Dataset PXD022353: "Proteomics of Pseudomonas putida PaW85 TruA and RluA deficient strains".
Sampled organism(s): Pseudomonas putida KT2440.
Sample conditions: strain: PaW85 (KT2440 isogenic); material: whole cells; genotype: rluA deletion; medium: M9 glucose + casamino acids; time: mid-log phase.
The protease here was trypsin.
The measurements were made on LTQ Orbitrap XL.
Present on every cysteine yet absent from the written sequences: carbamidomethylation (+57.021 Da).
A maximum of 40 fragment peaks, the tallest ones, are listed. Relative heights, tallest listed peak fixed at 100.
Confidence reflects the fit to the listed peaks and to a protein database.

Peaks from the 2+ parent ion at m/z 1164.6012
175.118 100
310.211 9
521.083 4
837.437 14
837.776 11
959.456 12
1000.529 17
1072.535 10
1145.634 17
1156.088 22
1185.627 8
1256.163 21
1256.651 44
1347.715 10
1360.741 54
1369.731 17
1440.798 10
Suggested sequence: FIEVFDHALANAPVSTEQALR [fairly high, 90%]
Formula: C105H162N28O32
Calculated monoisotopic mass: 2327.1910 Da
Intensity explained: 63%
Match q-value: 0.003
Protein match: SAM-dependent methyltransferase (PP_5469, A0A140FW18)
Species: Pseudomonas putida
Assigned peaks:
- 175.118: y(1)
- 959.456: b(8)
- 1000.529: y(9)
- 1072.535: b(9)
- 1156.088: parent-NH3++
- 1185.627: y(11)
- 1256.651: y(12)
- 1369.731: y(13)
- 1440.798: y(14)